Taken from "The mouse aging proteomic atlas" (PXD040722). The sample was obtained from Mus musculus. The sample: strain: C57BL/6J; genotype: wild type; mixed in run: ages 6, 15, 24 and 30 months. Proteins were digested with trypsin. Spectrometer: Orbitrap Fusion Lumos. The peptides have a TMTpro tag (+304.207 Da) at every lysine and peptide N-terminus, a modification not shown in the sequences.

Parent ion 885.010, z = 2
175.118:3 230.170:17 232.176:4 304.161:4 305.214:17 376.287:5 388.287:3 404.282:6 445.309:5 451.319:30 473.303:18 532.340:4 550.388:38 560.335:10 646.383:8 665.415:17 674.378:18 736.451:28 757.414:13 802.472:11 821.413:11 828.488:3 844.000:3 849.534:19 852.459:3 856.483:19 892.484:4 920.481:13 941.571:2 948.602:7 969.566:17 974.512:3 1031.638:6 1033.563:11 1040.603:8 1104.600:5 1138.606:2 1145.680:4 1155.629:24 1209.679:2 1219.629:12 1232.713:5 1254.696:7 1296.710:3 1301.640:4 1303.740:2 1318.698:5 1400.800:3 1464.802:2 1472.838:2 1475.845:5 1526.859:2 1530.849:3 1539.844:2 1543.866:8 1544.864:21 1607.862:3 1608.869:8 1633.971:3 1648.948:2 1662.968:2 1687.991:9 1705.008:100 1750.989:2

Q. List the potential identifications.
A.
1. PASNM[Oxidation]VIADVK	0.99

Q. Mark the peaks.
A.
451.32 y1+
550.39 y2+
665.42 y3+
736.45 y4+
849.53 y5+
948.60 y6+
1209.68 y8+
1296.71 y9+
473.30 b2+
560.34 b3+
674.38 b4+
821.41 b5+
920.48 b6+
1033.56 b7+
1104.60 b8+
1219.63 b9+
1318.70 b10+
1031.64 y7-CH4SO+
1145.68 y8-CH4SO+
1232.71 y9-CH4SO+
757.41 b5-CH4SO+
856.48 b6-CH4SO+
969.57 b7-CH4SO+
1040.60 b8-CH4SO+
1155.63 b9-CH4SO+
1254.70 b10-CH4SO+
445.31 a2+
532.34 a3+
646.38 a4+
892.48 a6+
305.21 intact tag

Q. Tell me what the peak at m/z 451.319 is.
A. The annotation at m/z 451.319 is y1+, which stands for the last residue (K), charge 1+.

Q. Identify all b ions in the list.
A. b2, b3, b4, b5, b6, b7, b8, b9 and b10.

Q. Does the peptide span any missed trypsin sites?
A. The peptide contains none.

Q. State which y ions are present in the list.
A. y1, y2, y3, y4, y5, y6, y8 and y9.